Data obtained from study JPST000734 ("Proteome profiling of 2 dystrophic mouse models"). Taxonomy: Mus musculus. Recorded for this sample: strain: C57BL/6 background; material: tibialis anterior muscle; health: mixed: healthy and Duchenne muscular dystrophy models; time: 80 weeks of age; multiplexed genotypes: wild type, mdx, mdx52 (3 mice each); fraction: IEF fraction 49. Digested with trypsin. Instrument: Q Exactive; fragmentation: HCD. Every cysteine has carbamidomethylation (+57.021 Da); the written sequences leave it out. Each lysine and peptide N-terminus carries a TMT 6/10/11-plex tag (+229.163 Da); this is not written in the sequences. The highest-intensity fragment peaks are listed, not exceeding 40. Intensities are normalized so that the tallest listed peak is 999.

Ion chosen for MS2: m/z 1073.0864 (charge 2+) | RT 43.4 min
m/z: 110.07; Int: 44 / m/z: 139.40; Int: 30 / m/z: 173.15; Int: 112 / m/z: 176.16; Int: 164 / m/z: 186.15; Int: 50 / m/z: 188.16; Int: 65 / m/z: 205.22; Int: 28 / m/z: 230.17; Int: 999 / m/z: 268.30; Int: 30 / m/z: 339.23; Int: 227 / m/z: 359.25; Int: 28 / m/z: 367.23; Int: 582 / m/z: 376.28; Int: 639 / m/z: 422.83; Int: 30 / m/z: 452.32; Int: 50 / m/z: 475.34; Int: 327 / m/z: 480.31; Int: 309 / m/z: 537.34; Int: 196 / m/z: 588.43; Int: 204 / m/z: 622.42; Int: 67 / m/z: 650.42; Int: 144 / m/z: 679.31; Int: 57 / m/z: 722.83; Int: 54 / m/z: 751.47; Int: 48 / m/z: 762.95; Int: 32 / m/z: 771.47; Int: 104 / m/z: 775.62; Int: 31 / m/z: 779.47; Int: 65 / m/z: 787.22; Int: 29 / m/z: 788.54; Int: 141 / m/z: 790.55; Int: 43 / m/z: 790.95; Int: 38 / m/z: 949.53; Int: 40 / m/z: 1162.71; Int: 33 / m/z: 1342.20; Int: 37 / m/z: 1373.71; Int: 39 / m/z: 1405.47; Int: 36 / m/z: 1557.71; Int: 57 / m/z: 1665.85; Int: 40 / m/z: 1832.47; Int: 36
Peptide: HLGLESTCDDSIIVK, probability 0.99
Modifications: only the fixed ones; Molecular formula: C87[13C]8H159N21[15N]2O30S; Intensity explained: 81%; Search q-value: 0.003; From protein: Hexokinase-2 (Hk2, O08528)
Labelled peaks:
* 110.07 = imm(H)
* 230.17 = whole tag
* 339.23 = a1
* 359.25 = y1-NH3
* 367.23 = b1
* 376.28 = y1
* 452.32 = a2
* 475.34 = y2
* 480.31 = b2
* 537.34 = b3
* 588.43 = y3
* 622.42 = a4
* 650.42 = b4
* 679.31 = b10(2+)
* 722.83 = b11(2+)
* 751.47 = a5
* 779.47 = b5
* 788.54 = y5
* 949.53 = b7-H2O
* 1665.85 = y13